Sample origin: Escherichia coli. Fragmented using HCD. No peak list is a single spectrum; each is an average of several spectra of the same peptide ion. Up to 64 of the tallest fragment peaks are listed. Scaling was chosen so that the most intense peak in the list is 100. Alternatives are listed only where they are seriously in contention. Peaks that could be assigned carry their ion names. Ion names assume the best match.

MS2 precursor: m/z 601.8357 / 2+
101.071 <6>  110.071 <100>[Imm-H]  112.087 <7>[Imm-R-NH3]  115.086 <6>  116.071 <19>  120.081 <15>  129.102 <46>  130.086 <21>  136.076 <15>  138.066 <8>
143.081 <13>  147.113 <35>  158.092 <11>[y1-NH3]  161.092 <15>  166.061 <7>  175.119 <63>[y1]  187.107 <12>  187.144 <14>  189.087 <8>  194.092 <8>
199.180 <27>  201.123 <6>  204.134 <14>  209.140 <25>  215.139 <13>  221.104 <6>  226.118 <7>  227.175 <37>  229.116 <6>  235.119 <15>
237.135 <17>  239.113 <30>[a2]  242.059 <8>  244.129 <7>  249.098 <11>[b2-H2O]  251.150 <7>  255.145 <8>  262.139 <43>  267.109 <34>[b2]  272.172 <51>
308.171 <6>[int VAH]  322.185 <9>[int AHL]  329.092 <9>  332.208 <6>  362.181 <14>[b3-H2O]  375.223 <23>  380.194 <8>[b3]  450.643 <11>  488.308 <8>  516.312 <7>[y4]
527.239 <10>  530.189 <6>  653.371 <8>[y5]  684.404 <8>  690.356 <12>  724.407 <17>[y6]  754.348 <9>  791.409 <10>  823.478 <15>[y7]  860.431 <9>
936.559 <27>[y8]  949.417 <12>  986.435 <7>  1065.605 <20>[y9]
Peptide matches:
1. HEIVAHLVER (confident, 99%)
Chemical formula: C53H87N17O15
Protein match: Ribose-5-phosphate isomerase B (rpiB, P37351)
Position in protein: 17-26
Order not shown by the fragments: L7-E9